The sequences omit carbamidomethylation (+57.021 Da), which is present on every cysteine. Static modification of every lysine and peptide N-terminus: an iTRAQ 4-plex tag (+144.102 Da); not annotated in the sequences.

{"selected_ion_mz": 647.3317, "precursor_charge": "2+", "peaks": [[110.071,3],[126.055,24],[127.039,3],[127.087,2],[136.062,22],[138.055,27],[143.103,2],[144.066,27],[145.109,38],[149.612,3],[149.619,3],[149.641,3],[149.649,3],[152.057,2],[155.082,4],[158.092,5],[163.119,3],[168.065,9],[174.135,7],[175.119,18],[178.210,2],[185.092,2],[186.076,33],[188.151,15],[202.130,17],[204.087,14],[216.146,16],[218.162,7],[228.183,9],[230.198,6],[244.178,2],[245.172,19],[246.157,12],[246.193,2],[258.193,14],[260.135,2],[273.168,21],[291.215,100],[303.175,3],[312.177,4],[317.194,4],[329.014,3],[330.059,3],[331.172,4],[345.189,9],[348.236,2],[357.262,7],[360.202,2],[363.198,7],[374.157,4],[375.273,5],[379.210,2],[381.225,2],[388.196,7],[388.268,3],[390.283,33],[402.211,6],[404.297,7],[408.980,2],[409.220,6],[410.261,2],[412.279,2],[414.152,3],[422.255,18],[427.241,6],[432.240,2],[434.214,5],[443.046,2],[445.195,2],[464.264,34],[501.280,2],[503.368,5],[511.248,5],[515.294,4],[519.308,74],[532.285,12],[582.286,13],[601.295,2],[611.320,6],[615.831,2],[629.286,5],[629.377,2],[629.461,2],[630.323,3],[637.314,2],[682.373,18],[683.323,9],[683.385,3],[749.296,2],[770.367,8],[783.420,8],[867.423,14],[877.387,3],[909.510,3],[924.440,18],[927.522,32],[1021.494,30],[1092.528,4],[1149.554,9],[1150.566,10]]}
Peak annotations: 145.109 (intact tag); 174.135 (a1); 202.130 (b1); 245.172 (a2); 273.168 (b2); 291.215 (y1); 422.255 (y2); 427.241 (b4); 434.214 (y6^2+); 511.248 (y8^2+); 582.286 (y3); 611.320 (b6); 770.367 (y5); 867.423 (y6); 924.440 (y7); 1021.494 (y8); 1092.528 (y9)
Assignment: GAPGPSTCMK - very strong
Modifications: only the fixed ones; Formula: C48[13C]6H92N14[15N]2O16S2; Cleavages seen: 9 of 9; Protein's organism: Mus musculus; Measured neutral mass: 1292.649 Da; Order not shown by the fragments: none

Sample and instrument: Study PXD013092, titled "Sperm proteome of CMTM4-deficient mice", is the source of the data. Sampled organism(s): Mus musculus. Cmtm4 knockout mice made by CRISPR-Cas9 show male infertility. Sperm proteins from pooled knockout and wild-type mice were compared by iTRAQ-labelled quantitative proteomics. Recorded for this sample: material: sperm; itraq mix: Cmtm4 knockout and wild type. Digested with trypsin. The mass spectrometer was Q Exactive.